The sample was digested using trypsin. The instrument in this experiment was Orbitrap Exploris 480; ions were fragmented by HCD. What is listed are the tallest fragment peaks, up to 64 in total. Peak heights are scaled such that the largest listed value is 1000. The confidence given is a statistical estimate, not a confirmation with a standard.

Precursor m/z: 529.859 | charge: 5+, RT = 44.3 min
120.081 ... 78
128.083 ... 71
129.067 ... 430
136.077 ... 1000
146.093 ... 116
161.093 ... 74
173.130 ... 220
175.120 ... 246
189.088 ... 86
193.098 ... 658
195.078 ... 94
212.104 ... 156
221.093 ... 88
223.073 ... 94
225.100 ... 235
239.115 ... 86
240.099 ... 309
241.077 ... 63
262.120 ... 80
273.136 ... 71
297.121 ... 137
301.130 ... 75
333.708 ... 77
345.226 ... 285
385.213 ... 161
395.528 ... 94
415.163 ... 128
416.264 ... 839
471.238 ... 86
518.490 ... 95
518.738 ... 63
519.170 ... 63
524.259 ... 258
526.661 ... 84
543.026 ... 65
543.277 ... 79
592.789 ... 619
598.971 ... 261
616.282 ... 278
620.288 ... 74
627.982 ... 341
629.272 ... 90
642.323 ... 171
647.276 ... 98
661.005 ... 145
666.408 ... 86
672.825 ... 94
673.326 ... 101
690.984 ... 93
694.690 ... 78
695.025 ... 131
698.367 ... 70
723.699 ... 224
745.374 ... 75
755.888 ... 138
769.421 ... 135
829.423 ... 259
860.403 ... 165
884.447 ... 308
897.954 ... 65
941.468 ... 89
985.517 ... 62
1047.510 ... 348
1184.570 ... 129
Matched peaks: 175.120: y1 | 345.226: y3 | 416.264: y4 | 666.408: y6 | 333.708: y6++ | 769.421: y7 | 385.213: y7++ | 884.447: y8 | 1047.510: y9 | 524.259: y9++ | 1184.570: y10 | 592.789: y10++ | 395.528: y10+++ | 642.323: y11++ | 755.888: y13++ | 829.423: y14++ | 897.954: y15++ | 598.971: y15+++ | 941.468: y16++ | 627.982: y16+++ | 661.005: y17+++ | 694.690: y18+++ | 723.699: y19+++ | 239.115: b2-H2O | 240.099: b2-NH3 | 297.121: b3-NH3 | 647.276: b6-H2O | 616.282: b11-H2O++ | 672.825: b12-H2O++ | 161.093: internal-ST-CO | 189.088: internal-ST | 193.098: internal-GY-CO | 221.093: internal-GY | 225.100: internal-SH | 241.077: internal-CH | 262.120: internal-FN | 273.136: internal-HY-CO | 301.130: internal-HY | 471.238: internal-VSHF | 519.170: internal-HYDC | 120.081: F immonium | 136.077: Y immonium | 673.326: b12-H2O++ iso1 | 695.025: y18+++ iso1
Likeliest peptide: QQGYSTVSHFNIVHYDCHLAAVR (confidence 0.99)
Mods: none | Elemental formula: C117H173N35O34S | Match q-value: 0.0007